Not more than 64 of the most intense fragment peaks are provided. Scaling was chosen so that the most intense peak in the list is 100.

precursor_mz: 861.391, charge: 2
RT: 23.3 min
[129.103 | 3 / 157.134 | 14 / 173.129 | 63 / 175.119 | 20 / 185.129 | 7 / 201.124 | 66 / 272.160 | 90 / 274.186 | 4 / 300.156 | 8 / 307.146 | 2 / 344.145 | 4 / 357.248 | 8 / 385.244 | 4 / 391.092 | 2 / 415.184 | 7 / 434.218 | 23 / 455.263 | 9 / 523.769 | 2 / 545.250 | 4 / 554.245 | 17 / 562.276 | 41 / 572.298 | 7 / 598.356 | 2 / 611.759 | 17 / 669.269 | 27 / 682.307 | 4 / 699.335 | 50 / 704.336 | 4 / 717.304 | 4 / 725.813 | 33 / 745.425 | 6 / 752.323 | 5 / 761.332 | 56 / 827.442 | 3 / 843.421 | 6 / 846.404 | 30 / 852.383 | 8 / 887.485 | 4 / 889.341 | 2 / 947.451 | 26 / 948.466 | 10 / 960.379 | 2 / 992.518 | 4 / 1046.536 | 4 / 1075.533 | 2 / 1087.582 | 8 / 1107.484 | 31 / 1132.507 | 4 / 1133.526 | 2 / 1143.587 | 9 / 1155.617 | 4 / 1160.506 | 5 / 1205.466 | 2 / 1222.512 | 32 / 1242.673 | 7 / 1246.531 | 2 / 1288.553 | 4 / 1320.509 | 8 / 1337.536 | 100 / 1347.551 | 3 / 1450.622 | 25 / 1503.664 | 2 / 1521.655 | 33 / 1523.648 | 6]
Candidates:
  SIAIDDC[+57.0215]TFHQC[+57.0215]VR	very strong
Formula: C71H112N22O24S2
Theoretical neutral mass: 1720.7661 Da
Explained intensity: 88%
Bonds covered: 12 of 13
Protein match: AP-2 complex subunit mu (AP2M1, Q96CW1)
Species: Homo sapiens
Precursor neutral mass: 1720.767 Da
Order not fixed by the main ion series: S1-I2
Labelled peaks:
[129.103 | 3 [?] / 157.134 | 14 [internal IA-28] / 173.129 | 63 [a(2)] / 175.119 | 20 [y(1)] / 185.129 | 7 [internal IA] / 201.124 | 66 [b(2)] / 272.160 | 90 [b(3)] / 274.186 | 4 [y(2)] / 300.156 | 8 [internal AID] / 307.146 | 2 [?] / 344.145 | 4 [internal IDD] / 357.248 | 8 [a(4)] / 385.244 | 4 [b(4)] / 391.092 | 2 [internal DDC[+57.0215]] / 415.184 | 7 [internal AIDD] / 434.218 | 23 [y(3)] / 455.263 | 9 [?] / 523.769 | 2 [?] / 545.250 | 4 [y(4)-17] / 554.245 | 17 [y(8)^2] / 562.276 | 41 [y(4)] / 572.298 | 7 [?] / 598.356 | 2 [?] / 611.759 | 17 [y(9)^2] / 669.269 | 27 [y(10)^2] / 682.307 | 4 [y(5)-17] / 699.335 | 50 [y(5)] / 704.336 | 4 [?] / 717.304 | 4 [y(11)-17^2] / 725.813 | 33 [y(11)^2] / 745.425 | 6 [?] / 752.323 | 5 [y(12)-18^2] / 761.332 | 56 [y(12)^2] / 827.442 | 3 [?] / 843.421 | 6 [?] / 846.404 | 30 [y(6)] / 852.383 | 8 [prec-18^2] / 887.485 | 4 [?] / 889.341 | 2 [?] / 947.451 | 26 [y(7)] / 948.466 | 10 [?] / 960.379 | 2 [?] / 992.518 | 4 [?] / 1046.536 | 4 [?] / 1075.533 | 2 [?] / 1087.582 | 8 [?] / 1107.484 | 31 [y(8)] / 1132.507 | 4 [a(10)] / 1133.526 | 2 [?] / 1143.587 | 9 [?] / 1155.617 | 4 [?] / 1160.506 | 5 [b(10)] / 1205.466 | 2 [?] / 1222.512 | 32 [y(9)] / 1242.673 | 7 [?] / 1246.531 | 2 [?] / 1288.553 | 4 [b(11)] / 1320.509 | 8 [y(10)-17] / 1337.536 | 100 [y(10)] / 1347.551 | 3 [?] / 1450.622 | 25 [y(11)] / 1503.664 | 2 [?] / 1521.655 | 33 [y(12)] / 1523.648 | 6 [?]]

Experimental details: The biological source of the sample is Homo sapiens. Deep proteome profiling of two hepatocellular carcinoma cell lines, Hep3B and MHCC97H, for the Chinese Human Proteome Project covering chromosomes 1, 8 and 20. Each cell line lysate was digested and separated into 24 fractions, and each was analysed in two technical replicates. Recorded for this sample: run type: fraction series; strain: Hep3B; material: cells; health: hepatocellular carcinoma; method: Q Exactive, data-dependent LC-MS/MS; fraction: fraction 3. Fragmented by HCD.